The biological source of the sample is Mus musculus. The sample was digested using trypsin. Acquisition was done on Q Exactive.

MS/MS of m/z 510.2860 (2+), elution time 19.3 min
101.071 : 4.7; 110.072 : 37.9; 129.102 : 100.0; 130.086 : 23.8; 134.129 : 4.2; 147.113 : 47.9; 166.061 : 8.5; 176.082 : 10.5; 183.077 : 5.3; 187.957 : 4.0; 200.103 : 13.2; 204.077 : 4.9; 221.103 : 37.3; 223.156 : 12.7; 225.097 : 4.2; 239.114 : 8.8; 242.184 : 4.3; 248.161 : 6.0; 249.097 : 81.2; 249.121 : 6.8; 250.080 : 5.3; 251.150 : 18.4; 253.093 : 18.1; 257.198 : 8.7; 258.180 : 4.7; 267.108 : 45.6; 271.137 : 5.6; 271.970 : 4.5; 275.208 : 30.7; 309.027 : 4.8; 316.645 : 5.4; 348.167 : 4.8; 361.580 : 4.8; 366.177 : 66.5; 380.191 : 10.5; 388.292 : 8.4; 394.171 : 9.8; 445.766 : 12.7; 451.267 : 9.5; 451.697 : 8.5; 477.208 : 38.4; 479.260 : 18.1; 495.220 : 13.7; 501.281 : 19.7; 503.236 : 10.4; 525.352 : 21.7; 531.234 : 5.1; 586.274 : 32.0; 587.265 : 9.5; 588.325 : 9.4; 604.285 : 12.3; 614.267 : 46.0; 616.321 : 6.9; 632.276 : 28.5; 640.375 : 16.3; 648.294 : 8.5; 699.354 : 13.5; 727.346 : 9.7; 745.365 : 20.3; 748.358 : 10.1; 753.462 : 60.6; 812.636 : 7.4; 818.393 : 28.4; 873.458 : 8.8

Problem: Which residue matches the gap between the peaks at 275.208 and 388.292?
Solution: The distance between the peaks is 113.084, which fits the residue mass of leucine or isoleucine (L/I), 113.084.

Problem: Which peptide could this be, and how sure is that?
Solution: EHIDHIKK [confident]

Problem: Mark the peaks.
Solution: 129.10 y1-H2O, 249.10 b2-H2O, 366.18 HID internal, 753.46 y6, 147.11 y1, 614.27 b5-H2O, 267.11 b2, 477.21 b4-H2O, 110.07 immonium H, 275.21 y2, 632.28 b5, 130.09 y1-NH3, 525.35 y4, 745.37 b6, 501.28 prec-H2O^2, 251.15 HI internal, 253.09 DH internal, 479.26 IDHI internal, 640.38 y5, 495.22 b4, 445.77 y7^2, 223.16 HI-CO internal, 604.29 a5, 380.19 b3, 503.24 HIDH internal, 727.35 b6-H2O, 873.46 b7, 239.11 a2, 257.20 y2-H2O, 388.29 y3, 316.65 b5^2, 258.18 y2-NH3, 242.18 IK internal, 225.10 DH-CO internal